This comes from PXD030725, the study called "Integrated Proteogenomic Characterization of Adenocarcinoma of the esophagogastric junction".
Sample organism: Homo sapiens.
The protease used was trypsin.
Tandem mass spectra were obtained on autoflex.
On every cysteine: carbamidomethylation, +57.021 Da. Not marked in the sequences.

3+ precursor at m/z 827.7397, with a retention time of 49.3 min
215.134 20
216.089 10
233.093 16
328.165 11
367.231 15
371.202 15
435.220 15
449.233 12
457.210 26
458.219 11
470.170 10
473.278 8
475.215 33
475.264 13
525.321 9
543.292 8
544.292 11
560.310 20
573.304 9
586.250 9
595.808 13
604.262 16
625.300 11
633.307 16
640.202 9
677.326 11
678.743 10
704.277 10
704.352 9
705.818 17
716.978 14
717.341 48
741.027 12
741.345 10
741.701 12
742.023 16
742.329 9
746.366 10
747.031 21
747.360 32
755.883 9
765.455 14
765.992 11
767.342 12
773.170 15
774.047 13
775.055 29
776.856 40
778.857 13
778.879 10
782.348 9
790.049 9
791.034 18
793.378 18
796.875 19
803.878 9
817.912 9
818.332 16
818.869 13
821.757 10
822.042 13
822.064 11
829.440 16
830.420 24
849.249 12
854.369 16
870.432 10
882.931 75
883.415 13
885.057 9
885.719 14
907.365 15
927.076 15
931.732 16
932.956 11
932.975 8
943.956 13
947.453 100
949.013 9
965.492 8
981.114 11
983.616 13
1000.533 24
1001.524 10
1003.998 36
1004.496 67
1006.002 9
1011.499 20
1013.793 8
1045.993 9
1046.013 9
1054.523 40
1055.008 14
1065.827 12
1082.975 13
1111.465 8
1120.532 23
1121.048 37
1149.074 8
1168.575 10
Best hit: LEMTLEIVAESEHEERPAGQGR 90%
Modifications: none
Molecular formula: C103H169N31O38S
Monoisotopic mass: 2480.1966 Da
Error: +0.3 ppm
Backbone bonds with an ion: 10 of 21
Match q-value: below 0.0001
Residues the ladder does not order: L1-E2, E10-S11, E12-E15, R16-R22
Fragment matches:
y7^2	371.202
b4-H2O	457.210
b4	475.215
y11^2	633.307
b6	717.341
y13^2	741.345
y20^3	747.031
y20^3 13C	747.360
y14^2	776.856
p-NH3^3	822.064
b7	830.420
y16^2	882.931
y17^2	947.453
b9	1000.533
y18^2	1003.998
y18^2 13C	1004.496
y19-NH3^2	1046.013
y19^2	1054.523